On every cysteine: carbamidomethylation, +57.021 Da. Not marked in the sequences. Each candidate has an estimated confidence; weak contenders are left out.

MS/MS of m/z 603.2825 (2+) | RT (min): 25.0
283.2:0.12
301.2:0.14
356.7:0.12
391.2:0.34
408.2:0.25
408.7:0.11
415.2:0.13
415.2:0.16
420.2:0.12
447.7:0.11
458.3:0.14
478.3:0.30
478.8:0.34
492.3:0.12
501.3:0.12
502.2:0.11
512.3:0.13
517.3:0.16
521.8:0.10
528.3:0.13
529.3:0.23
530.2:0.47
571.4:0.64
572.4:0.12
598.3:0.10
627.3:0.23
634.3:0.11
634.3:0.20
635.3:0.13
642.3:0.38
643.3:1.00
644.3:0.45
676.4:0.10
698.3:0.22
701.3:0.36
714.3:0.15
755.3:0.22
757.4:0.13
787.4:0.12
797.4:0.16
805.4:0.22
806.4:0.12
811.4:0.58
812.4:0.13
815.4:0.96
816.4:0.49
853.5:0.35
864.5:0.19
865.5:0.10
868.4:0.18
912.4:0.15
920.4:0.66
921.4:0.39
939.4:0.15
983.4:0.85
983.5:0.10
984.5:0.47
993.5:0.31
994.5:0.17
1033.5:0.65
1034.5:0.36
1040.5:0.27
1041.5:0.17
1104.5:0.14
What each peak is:
391.2	y4
517.3	y9++
642.3	y6
701.3	b6
787.4	a7 or y7-H2O
797.4	b7-H2O
805.4	y7
806.4	y7 isotope
815.4	b7
816.4	b7 isotope
912.4	b8
920.4	y8
921.4	y8 isotope
983.4	b9
1033.5	y9
1034.5	y9 isotope
1040.5	b10
1041.5	b10 isotope
1104.5	y10
Putative peptide: TALDYHNPAGF [99%]
Molecular formula: C55H76N14O17
Calculated mass: 1204.5513 Da
Error: -0.7 ppm
Share of listed intensity explained: 41%
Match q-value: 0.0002
Protein's organism: Homo sapiens
Stretches of unproven order: none

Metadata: Source species: Homo sapiens. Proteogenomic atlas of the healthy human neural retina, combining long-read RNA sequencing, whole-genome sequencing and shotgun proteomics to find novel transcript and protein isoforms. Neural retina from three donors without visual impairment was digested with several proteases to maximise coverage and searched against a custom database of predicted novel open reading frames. Conditions of this sample: material: neural retina; clinical group: healthy (no visual impairment). The peptides come from proteins digested with chymotrypsin. The instrument was timsTOF Pro 2. Low-resolution MS/MS; allow 0.5 m/z on fragment masses.